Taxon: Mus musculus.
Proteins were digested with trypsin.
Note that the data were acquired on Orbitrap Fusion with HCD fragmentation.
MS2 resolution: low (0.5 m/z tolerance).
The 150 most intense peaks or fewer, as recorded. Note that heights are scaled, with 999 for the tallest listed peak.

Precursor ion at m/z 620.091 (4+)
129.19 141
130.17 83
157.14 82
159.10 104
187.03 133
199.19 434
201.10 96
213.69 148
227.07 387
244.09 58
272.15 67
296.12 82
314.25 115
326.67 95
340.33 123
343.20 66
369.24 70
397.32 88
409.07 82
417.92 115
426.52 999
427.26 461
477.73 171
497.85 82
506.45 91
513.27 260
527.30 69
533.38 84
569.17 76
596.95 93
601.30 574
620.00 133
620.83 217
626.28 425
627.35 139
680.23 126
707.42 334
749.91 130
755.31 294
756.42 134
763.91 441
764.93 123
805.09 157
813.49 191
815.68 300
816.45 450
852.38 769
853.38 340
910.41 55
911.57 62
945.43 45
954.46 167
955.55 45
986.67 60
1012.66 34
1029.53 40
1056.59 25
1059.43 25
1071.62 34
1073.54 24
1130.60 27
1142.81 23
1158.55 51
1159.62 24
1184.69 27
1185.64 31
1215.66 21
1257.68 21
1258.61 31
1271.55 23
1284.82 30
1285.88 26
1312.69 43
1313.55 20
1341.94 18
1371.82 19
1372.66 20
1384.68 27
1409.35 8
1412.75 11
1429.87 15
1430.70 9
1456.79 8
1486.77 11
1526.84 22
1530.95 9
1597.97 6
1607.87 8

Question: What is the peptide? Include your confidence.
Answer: AAAEKFKVPSEPSALVPELSPGPR - 99%

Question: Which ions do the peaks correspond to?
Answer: 157.14 y1-H2O; 213.69 y4^2+; 272.15 y2; 343.20 b4; 409.07 y4-NH3; 426.52 y8^2+; 513.27 y5; 601.30 b6-NH3; 626.28 y6; 627.35 y6 iso1; 707.42 b14^2+; 755.31 y7; 756.42 y7 iso1; 763.91 b15^2+; 813.49 b16^2+; 852.38 y8; 853.38 y8 iso1; 1029.53 b10; 1130.60 a11; 1158.55 b11; 1159.62 b11 iso1; 1526.84 b15